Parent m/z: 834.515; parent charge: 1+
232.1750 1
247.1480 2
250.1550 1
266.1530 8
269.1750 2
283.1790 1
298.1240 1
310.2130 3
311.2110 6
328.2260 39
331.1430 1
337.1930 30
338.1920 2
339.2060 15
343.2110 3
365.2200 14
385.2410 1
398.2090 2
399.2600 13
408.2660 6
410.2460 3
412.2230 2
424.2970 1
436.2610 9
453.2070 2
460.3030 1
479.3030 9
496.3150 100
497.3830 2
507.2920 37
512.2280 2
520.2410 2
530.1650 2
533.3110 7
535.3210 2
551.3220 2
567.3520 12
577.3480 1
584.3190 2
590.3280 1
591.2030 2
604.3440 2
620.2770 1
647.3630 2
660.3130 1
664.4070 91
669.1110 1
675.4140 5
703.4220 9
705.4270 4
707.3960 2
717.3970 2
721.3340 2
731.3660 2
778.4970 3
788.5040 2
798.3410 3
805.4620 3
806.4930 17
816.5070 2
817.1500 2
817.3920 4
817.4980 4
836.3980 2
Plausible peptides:
1) GLPAPAPVI (high, 99%)
PTMs: none
Calculated monoisotopic mass: 833.5011 Da
Share of listed intensity explained: 82%
Bond coverage: 7 of 8
Source protein: Histone-lysine N-methyltransferase KMT5B (KMT5B, Q4FZB7)
Protein positions: 337-345
Explained peaks: 328.2260 y3; 399.2600 y4; 496.3150 y5; 567.3520 y6; 664.4070 y7; 339.2060 b4; 436.2610 b5; 507.2920 b6; 604.3440 b7; 703.4220 b8; 310.2130 y3-H2O; 311.2110 a4; 408.2660 a5; 479.3030 a6; 675.4140 a8; 816.5070 prec-H2O; 817.4980 prec-NH3; 266.1530 internal-PAP; 337.1930 internal-PAPA; 365.2200 internal-PAPV; 533.3110 internal-PAPAPV; 338.1920 internal-PAPA isotope

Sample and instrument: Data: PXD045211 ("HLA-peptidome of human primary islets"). The sample comes from Homo sapiens. Sample conditions: material: pancreatic islets; clinical group: non-diabetic donor; treatment: none (untreated); extract: HLA class I-bound peptides (W6/32 immunoprecipitation). Peptides analyzed as is, no protease digest. MS used: timsTOF SCP.